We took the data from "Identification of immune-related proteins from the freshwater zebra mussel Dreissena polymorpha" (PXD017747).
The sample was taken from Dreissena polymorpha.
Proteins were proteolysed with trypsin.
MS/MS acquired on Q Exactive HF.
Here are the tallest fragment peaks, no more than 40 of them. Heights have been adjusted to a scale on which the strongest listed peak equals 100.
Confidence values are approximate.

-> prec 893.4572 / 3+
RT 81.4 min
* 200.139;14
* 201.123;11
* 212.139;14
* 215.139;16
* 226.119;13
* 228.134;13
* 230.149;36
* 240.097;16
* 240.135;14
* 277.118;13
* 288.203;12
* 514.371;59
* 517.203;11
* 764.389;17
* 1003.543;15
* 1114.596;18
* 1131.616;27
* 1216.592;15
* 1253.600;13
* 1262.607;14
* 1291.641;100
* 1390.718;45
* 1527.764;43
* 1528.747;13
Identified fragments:
y2 +LR: 288.203
y4 +II: 514.371
y8: 1003.543
y9 +Q: 1131.616
y10 +C[+57.0215]: 1291.641
y11 +V: 1390.718
y12 +H: 1527.764
y12 2+: 764.389
b2 +TK: 230.149
y9-NH3: 1114.596
y19-NH3 2+: 1216.592
b2-H2O: 212.139
internal TL: 215.139
internal EF: 277.118
Ranking:
  TKQEFELFQHVC[+57.0215]QC[+57.0215]TLDIILR (90%)
PTMs: carbamidomethylation on C12 and carbamidomethylation on C14 | Formula: C118H188N32O35S2 | Theoretical neutral mass: 2677.3356 Da | Share of listed intensity explained: 76% | Cleavages seen: 8 of 20 | Protein: Cytochrome P450 (DPMN_035140, A0A9D4M6Z3) | Measured neutral mass: 2677.350 Da | Order not fixed by the main ion series: T1-K2, Q3-Q9, C14-D17, L20-R21